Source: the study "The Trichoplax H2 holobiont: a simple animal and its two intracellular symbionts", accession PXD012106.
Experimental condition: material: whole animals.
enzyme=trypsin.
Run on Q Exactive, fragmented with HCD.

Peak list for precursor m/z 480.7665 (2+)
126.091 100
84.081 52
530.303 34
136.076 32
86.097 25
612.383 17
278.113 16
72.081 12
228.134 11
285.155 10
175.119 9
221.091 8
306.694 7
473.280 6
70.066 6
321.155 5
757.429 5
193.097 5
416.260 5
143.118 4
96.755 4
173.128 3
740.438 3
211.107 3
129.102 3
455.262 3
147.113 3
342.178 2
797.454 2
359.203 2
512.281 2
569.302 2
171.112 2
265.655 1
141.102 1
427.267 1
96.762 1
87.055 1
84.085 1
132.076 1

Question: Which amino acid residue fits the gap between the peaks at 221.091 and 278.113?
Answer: Subtraction gives 57.022, which matches the residue mass of glycine (G) (57.021).

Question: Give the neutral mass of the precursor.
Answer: By the relation M = (m/z − 1.00728) × 2, M is 959.518 Da.

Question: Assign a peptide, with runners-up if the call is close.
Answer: YGGAPVQIR
Match confidence: confident
Alternatives: -

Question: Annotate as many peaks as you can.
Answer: 70.066 (imm. P), 72.081 (imm. V), 86.097 (imm. L/I), 136.076 (imm. Y), 175.119 (y_1+), 193.097 (a_2+), 221.091 (b_2+), 278.113 (b_3+), 306.694 (y_5++), 416.260 (y_3+), 612.383 (y_5+), 740.438 (y_7+), 797.454 (y_8+)